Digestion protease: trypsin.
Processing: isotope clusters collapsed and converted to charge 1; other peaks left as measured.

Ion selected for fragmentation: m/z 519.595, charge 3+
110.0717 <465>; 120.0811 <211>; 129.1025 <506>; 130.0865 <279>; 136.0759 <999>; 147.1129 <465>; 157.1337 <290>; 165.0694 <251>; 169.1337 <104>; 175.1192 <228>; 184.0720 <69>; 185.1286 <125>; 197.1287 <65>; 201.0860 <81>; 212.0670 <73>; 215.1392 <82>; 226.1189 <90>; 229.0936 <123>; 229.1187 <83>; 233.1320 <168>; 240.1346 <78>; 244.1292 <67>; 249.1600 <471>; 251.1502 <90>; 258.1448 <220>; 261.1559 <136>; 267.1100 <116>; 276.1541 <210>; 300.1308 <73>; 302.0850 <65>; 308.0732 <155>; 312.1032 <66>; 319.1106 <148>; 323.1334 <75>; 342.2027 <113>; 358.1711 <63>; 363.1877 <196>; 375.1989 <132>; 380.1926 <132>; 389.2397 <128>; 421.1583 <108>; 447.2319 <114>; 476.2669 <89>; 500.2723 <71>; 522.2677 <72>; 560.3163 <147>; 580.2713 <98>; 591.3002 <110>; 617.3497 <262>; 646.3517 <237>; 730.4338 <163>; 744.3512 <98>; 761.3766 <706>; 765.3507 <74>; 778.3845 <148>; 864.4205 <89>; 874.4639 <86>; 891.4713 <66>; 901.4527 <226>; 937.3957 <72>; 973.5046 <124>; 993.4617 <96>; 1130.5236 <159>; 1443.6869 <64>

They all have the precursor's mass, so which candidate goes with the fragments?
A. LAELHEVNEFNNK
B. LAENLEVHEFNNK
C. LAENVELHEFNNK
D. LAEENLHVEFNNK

The answer is LAELHEVNEFNNK, option A. The counts of b and y ions that match are 10 for A, 6 for B, 7 for C and 6 for D.

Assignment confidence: 99%
Ion assignments:
| m/z | ion |
|---|---|
| 110.07 | immonium H |
| 120.08 | immonium F |
| 129.10 | y1-18 |
| 130.09 | y1-17 |
| 147.11 | y1 |
| 157.13 | a2 |
| 185.13 | b2 |
| 244.13 | y2-17 |
| 261.16 | y2 |
| 358.17 | y3-17 |
| 375.20 | y3 |
| 380.19 | ELH internal |
| 522.27 | y4 |
| 765.35 | y6 |
| 864.42 | y7 |
| 993.46 | y8 |
| 1130.52 | y9 |
| 1443.69 | y12 |